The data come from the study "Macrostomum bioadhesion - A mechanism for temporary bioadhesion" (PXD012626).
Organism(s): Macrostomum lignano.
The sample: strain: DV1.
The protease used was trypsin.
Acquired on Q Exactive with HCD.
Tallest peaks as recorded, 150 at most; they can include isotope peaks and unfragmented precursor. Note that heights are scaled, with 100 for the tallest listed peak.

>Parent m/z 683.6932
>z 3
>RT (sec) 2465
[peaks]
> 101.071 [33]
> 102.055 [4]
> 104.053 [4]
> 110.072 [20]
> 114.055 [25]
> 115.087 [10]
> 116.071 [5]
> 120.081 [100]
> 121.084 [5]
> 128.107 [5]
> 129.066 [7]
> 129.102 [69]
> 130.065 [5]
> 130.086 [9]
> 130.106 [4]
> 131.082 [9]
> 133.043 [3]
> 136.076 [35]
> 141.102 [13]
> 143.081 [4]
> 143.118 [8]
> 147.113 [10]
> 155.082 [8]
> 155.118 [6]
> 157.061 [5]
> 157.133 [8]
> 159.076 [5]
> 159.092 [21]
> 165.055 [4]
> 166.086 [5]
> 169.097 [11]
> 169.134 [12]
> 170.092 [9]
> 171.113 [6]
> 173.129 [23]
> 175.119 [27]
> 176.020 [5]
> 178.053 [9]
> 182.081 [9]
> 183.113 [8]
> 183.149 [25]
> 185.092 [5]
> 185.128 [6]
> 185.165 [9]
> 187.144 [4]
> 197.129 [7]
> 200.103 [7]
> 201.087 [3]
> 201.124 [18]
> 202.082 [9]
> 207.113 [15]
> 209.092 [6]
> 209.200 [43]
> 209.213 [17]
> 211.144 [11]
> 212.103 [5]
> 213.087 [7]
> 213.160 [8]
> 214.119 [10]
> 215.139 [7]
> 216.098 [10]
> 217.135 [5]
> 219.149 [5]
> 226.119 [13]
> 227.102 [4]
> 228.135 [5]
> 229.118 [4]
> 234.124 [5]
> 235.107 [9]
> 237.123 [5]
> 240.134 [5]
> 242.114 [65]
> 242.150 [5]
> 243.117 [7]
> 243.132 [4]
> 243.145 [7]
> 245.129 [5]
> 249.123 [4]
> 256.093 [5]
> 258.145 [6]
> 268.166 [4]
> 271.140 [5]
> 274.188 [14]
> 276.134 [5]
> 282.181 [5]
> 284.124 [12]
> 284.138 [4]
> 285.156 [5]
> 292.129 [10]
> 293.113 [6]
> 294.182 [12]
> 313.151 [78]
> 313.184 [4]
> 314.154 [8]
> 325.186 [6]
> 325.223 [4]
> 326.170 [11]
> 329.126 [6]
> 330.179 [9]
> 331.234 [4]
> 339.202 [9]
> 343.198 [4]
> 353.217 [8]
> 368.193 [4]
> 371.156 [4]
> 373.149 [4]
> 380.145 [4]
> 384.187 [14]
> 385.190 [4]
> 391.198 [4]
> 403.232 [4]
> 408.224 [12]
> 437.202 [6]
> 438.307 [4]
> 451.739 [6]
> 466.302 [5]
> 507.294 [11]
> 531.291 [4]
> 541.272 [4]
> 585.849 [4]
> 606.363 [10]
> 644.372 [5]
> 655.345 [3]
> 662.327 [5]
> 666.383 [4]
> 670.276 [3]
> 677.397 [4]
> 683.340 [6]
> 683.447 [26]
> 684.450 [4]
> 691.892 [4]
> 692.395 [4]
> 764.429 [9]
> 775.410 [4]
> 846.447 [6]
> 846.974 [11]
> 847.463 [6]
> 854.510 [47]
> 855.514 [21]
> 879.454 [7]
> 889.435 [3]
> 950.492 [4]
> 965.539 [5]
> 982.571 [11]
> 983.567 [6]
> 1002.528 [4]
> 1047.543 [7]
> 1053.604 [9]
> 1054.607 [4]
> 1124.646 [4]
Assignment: LSFSNKPIDPADSAVVNFK
How sure: very strong, 99%
Other candidates: -
Mods: none | Calculated monoisotopic mass: 2048.0579 Da | Precursor mass error: -0.0 ppm | Matched intensity: 23% | Bonds covered: 11 of 18 | Order taken from the database: L1-S2, F3-D9
Peaks accounted for: immonium F = 120.081, y1-H2O = 129.102, a2 = 173.129, b2 = 201.124, y3 = 408.224, y2 = 294.182, y4 = 507.294, y5 = 606.363, y1 = 147.113, b3-H2O = 330.179, y6++ = 339.202, y1-NH3 = 130.086, y7 = 764.429, b2-H2O = 183.113, y10 = 1047.543, y8 = 879.454, immonium F M+1 = 121.084, y6 = 677.397, y1-H2O M+1 = 130.106, y3-NH3 = 391.198, y9 = 950.492, b9 = 1002.528